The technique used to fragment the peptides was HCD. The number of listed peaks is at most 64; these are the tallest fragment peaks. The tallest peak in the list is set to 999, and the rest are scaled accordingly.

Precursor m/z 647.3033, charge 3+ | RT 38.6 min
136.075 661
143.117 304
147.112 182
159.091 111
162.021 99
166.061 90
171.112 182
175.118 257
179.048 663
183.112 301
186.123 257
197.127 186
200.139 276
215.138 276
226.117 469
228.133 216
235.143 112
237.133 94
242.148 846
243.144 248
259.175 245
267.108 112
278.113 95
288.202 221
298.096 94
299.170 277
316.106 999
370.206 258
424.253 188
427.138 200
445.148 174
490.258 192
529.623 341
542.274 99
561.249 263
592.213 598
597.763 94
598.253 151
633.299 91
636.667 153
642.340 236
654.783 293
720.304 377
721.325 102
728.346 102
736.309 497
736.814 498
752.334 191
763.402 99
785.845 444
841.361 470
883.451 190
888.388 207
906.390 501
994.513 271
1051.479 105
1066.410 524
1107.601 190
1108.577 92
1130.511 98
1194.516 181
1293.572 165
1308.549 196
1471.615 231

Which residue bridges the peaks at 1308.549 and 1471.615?
Here the gap is 163.066, a match for tyrosine (Y) with its residue mass of 163.063.

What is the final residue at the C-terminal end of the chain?
C, cysteine.

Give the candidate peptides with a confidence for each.
1. AGLQVYNKC[+57.0215]WKFEHC[+57.0215] - very strong, 99%

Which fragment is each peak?
316.11 y2+, 242.15 b3+, 179.05 y1+, 136.08 imm Y, 592.21 y4+, 1066.41 y7+, 906.39 y6+, 736.81 y10++ isotope, 736.31 y10++, 841.36 y12-NH3++, 785.85 y11++, 720.30 y5+, 143.12 int GL-CO, 654.78 y9++, 299.17 int GLQ, 200.14 int QV-CO, 370.21 b4+, 243.14 int NK, 1471.62 y10+, 228.13 int QV, 888.39 y6-H2O+, 427.14 y3-H2O+, 1308.55 y9+, 171.11 int GL, 1194.52 y8+, 445.15 y3+, 267.11 int EH, 159.09 imm W, 278.11 int YN, 597.76 y8++, 298.10 y2-H2O+

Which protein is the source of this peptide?
CD59 glycoprotein (CD59, P13987), residues 56 to 70.